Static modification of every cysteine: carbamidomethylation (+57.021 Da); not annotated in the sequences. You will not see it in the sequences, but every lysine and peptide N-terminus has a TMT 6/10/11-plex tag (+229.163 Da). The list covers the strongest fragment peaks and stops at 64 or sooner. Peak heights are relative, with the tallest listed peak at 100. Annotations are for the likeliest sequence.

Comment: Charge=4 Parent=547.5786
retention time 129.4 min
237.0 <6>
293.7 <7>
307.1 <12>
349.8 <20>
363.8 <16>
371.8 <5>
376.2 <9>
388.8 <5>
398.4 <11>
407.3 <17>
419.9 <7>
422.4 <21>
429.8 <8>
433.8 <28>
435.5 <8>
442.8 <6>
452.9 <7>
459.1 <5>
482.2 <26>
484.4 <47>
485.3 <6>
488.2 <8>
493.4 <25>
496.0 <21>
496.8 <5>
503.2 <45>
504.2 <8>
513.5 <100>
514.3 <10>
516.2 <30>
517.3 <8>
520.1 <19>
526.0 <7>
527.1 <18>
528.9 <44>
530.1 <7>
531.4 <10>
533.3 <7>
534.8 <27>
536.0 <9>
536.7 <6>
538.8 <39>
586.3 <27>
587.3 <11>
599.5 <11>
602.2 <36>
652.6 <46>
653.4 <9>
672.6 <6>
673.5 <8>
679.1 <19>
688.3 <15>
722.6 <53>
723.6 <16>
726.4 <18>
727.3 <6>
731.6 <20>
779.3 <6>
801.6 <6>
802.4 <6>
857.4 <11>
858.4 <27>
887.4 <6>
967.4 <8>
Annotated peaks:
ion	m/z
y1 +K	376.2
y3 +PI	586.3
y3^2+	293.7
y4^2+ +R	371.8
y5^2+ +T	422.4
y6^2+ +M(ox)	496.0
y8^2+ +LV	602.2
y9^2+ +T	652.6
y9^3+	435.5
y10^2+ +A	688.3
y11^2+ +S	731.6
b3 +QTG	516.2
b5 +PI	726.4
b8^2+ +SAT	493.4
b10^2+ +LV	599.5
b13^2+ +M(ox)TR	801.6
b8-H2O^2+	484.4
b3 isotope	517.3
y3 isotope	587.3
b5 isotope	727.3
Potential peptides:
1. QTGPISATLVM(ox)TRPIK (99%)
Mods: oxidation on M11; Chemical formula: C91[13C]8H173N23[15N]2O27S; Calculated mass: 2186.2863 Da; Cleavages seen: 10 of 15; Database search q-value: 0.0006; Source protein: Fibulin-5 (Fbln5, Q9WVH9); Taxon: Mus musculus; Order not shown by the fragments: Q1-G3, P4-I5, L9-V10, P14-I15

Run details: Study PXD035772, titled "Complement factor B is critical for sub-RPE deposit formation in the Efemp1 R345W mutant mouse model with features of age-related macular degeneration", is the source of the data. Species: Mus musculus. Enzyme: trypsin. Which instrument and fragmentation? Orbitrap Fusion Lumos and CID. MS2 resolution: low (0.5 m/z tolerance).